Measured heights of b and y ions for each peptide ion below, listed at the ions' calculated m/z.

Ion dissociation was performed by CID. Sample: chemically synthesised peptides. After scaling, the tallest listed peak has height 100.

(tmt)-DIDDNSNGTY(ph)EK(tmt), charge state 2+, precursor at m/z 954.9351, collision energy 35
  345.197 | 12 = b1
  376.276 | 11 = y1
  458.281 | 8 = b2
  505.318 | 2 = y2
  573.308 | 34 = b3
  668.785 | 1 = y9++
  688.335 | 55 = b4
  748.348 | 3 = y3
  782.840 | 2 = y11++
  802.378 | 11 = b5
  849.396 | 3 = y4
  889.410 | 9 = b6
  906.417 | 100 = y5
  1003.453 | 10 = b7
  1020.460 | 7 = y6
  1060.474 | 2 = b8
  1107.492 | 9 = y7
  1161.522 | 2 = b9
  1221.535 | 34 = y8
  1336.562 | 18 = y9
  1404.552 | 2 = b10
  1451.589 | 3 = y10
  1533.594 | 9 = b11
  1564.673 | 5 = y11

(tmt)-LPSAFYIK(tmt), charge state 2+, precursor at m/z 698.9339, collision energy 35
  343.254 | 100 = b1
  376.276 | 31 = y1
  440.307 | 2 = b2
  489.360 | 19 = y2
  527.339 | 7 = b3
  598.376 | 11 = b4
  652.423 | 20 = y3
  745.445 | 9 = b5
  799.492 | 9 = y4
  870.529 | 6 = y5
  908.508 | 7 = b6
  957.561 | 3 = y6
  1021.592 | 6 = b7
  1054.613 | 75 = y7

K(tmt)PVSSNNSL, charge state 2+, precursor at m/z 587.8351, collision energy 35
  219.134 | 2 = y2
  333.177 | 3 = y3
  421.750 | 5 = b6++
  447.220 | 6 = y4
  455.318 | 15 = b2
  478.772 | 41 = b7++
  522.288 | 100 = b8++
  534.252 | 4 = y5
  554.386 | 42 = b3
  621.284 | 18 = y6
  641.418 | 8 = b4
  720.352 | 4 = y7
  728.450 | 4 = b5
  817.405 | 4 = y8
  842.493 | 14 = b6
  956.536 | 4 = b7

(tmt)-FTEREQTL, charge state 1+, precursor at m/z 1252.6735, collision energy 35
  377.239 | 9 = b1
  478.286 | 16 = b2
  607.329 | 36 = b3
  646.352 | 100 = y5
  763.430 | 55 = b4
  775.394 | 14 = y6
  876.442 | 20 = y7
  892.473 | 61 = b5
  1020.531 | 37 = b6
  1121.579 | 49 = b7

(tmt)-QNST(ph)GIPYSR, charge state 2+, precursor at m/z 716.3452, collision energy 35
  262.151 | 2 = y2
  358.229 | 4 = b1
  425.214 | 2 = y3
  472.272 | 4 = b2
  522.267 | 100 = y4
  559.304 | 4 = b3
  635.351 | 6 = y5
  692.373 | 64 = y6
  740.318 | 2 = b4
  797.339 | 1 = b5
  910.423 | 68 = b6
  960.419 | 1 = y8
  1074.462 | 3 = y9
  1170.539 | 2 = b8

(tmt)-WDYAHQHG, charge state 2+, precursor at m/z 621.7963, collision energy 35
  213.098 | 18 = y2
  341.157 | 7 = y3
  414.175 | 3 = y7++
  416.250 | 5 = b1
  451.722 | 8 = b5++
  478.216 | 14 = y4
  515.751 | 46 = b6++
  531.276 | 36 = b2
  549.253 | 13 = y5
  584.280 | 100 = b7++
  694.340 | 8 = b3
  712.316 | 23 = y6
  765.377 | 31 = b4
  827.343 | 6 = y7
  902.436 | 45 = b5
  1030.494 | 63 = b6

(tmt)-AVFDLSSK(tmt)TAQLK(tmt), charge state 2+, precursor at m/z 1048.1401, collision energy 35
  301.207 | 7 = b1
  376.276 | 32 = y1
  400.276 | 17 = b2
  489.360 | 20 = y2
  547.344 | 13 = b3
  573.884 | 6 = y6++
  617.418 | 23 = y3
  653.892 | 3 = b8++
  660.916 | 6 = y8++
  662.371 | 100 = b4
  688.456 | 20 = y4
  704.416 | 3 = b9++
  717.458 | 95 = y9++
  739.935 | 8 = b10++
  774.972 | 6 = y10++
  775.455 | 26 = b5
  789.503 | 35 = y5
  803.964 | 21 = b11++
  848.506 | 20 = y11++
  860.506 | 18 = b12++
  862.487 | 16 = b6
  898.040 | 32 = y12++
  949.519 | 5 = b7
  1146.761 | 13 = y6
  1233.793 | 26 = y7
  1306.777 | 20 = b8
  1320.825 | 44 = y8
  1407.825 | 15 = b9
  1433.909 | 90 = y9
  1478.862 | 16 = b10
  1548.936 | 19 = y10
  1606.921 | 30 = b11
  1696.005 | 24 = y11
  1720.005 | 31 = b12
  1795.073 | 11 = y12

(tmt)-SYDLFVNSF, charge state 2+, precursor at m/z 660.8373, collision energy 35
  253.118 | 15 = y2
  367.161 | 26 = y3
  466.230 | 15 = y4
  595.292 | 5 = b3
  613.298 | 18 = y5
  708.377 | 26 = b4
  855.445 | 62 = b5
  954.513 | 100 = b6
  1068.556 | 36 = b7
  1155.588 | 3 = b8

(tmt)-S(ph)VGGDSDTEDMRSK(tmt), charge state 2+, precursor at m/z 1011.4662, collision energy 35
  376.276 | 21 = y1
  397.169 | 3 = b1
  463.308 | 4 = y2
  496.237 | 2 = b2
  548.287 | 3 = y7++
  553.258 | 2 = b3
  610.280 | 2 = b4
  619.409 | 4 = y3
  649.316 | 7 = y9++
  706.830 | 2 = y10++
  725.307 | 48 = b5
  735.341 | 2 = y11++
  750.449 | 100 = y4
  763.851 | 4 = y12++
  780.316 | 1 = b12++
  812.339 | 2 = b6
  813.386 | 10 = y13++
  823.832 | 13 = b13++
  865.476 | 18 = y5
  927.366 | 22 = b7
  994.519 | 21 = y6
  1095.567 | 49 = y7
  1157.456 | 6 = b9
  1210.594 | 4 = y8
  1272.483 | 32 = b10
  1297.625 | 52 = y9
  1403.524 | 2 = b11
  1412.652 | 1 = y10
  1469.674 | 2 = y11
  1526.695 | 5 = y12
  1559.625 | 1 = b12
  1625.764 | 5 = y13
  1646.657 | 3 = b13

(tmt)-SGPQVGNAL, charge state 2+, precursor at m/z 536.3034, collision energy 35
  203.139 | 2 = y2
  374.224 | 5 = b2
  471.276 | 100 = b3
  473.272 | 5 = y5
  599.335 | 8 = b4
  698.383 | 13 = y7
  755.425 | 2 = b6
  869.468 | 5 = b7

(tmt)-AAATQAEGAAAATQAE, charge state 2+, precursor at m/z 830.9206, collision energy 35
  301.207 | 7 = b1
  347.156 | 14 = y3
  372.244 | 14 = b2
  443.282 | 21 = b3
  448.204 | 43 = y4
  519.241 | 36 = y5
  590.278 | 36 = y6
  661.315 | 50 = y7
  672.388 | 14 = b5
  743.425 | 21 = b6
  789.374 | 29 = y9
  872.468 | 36 = b7
  918.416 | 14 = y10
  929.489 | 7 = b8
  989.453 | 14 = y11
  1000.526 | 71 = b9
  1071.563 | 93 = b10
  1142.600 | 79 = b11
  1213.637 | 100 = b12
  1218.560 | 7 = y13
  1314.685 | 36 = b13